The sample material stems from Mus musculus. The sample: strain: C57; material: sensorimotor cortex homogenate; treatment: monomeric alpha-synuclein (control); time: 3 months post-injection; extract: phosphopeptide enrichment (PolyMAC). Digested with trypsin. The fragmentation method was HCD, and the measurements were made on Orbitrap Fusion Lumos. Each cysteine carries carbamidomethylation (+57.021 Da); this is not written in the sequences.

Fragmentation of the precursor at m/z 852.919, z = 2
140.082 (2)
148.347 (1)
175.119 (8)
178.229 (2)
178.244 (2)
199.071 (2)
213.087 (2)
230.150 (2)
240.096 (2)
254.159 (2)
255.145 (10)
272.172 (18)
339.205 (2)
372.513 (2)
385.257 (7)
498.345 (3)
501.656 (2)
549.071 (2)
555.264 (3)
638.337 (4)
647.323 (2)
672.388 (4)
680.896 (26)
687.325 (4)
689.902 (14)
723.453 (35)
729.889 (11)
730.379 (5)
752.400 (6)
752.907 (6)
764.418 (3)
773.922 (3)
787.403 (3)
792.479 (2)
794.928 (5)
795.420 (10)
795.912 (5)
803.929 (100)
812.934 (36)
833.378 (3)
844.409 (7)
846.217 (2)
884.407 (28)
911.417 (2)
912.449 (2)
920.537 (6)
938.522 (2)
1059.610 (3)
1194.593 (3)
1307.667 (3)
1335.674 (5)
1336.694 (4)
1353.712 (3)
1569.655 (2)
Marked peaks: 175.119 = y1 +R, 272.172 = y2 +P, 385.257 = y3 +L, 498.345 = y4 +L, 723.453 = y6 +PQ, 729.889 = y12++, 787.403 = y13++ +D, 687.325 = b6, 255.145 = y2-NH3, 792.479 = y7-H3PO4, 920.537 = y8-H3PO4, 680.896 = y12-H3PO4++, 884.407 = b8-H3PO4, 555.264 = b10-H3PO4++, 1335.674 = b12-H3PO4, 803.929 = p-H3PO4++, 844.409 = p-NH3++, 339.205 = int. PQL
Peptide candidates:
1. MDGNLRQS(ph)PQLLPR - firm
Chemical formula: C68H118N23O24PS; Monoisotopic mass: 1703.8178 Da; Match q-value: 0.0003; From protein: Metaxin (Mtx3, D3YTP3); Residues: 277-290; Observed mass: 1703.823 Da; Residues the ladder does not order: G3-R6, Q7-S8, P9-Q10